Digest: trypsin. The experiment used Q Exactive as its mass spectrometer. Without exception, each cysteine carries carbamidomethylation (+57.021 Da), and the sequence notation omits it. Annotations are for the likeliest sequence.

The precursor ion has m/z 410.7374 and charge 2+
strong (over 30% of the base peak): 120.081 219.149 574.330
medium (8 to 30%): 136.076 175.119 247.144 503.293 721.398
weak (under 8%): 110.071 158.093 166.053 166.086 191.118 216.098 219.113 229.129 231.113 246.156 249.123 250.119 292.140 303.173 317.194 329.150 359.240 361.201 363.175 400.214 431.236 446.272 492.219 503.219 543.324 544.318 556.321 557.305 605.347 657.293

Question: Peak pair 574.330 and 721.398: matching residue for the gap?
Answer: That is a gap of 147.068, so it matches phenylalanine (F) (residue mass 147.068).

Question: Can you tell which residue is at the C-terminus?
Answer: Arginine [R].

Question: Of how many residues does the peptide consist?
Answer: Residue count: 8.

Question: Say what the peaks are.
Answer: 175.119 -> y1; 246.156 -> y2; 359.240 -> y3; 446.272 -> y4; 503.293 -> y5; 574.330 -> y6; 721.398 -> y7; 361.201 -> y7^2; 247.144 -> b2; 158.093 -> y1-NH3; 556.321 -> y6-H2O; 557.305 -> b6-H2O; 219.149 -> a2; 191.118 -> internal FA-CO; 216.098 -> internal AGS; 219.113 -> internal FA; 120.081 -> imm F

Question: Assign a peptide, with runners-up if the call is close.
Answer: VFAGSLAR (firm, 99%)

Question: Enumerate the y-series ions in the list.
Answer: y1, y2, y3, y4, y5, y6 and y7.

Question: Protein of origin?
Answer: Protein kinase (TGVEG_231070, V4ZUB4), residues 728 to 735 (other genes whose proteins hold it: 1).

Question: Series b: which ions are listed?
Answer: b2.

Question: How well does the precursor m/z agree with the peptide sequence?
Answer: That is an error of 0.0 ppm, since the calculated m/z is 410.7374.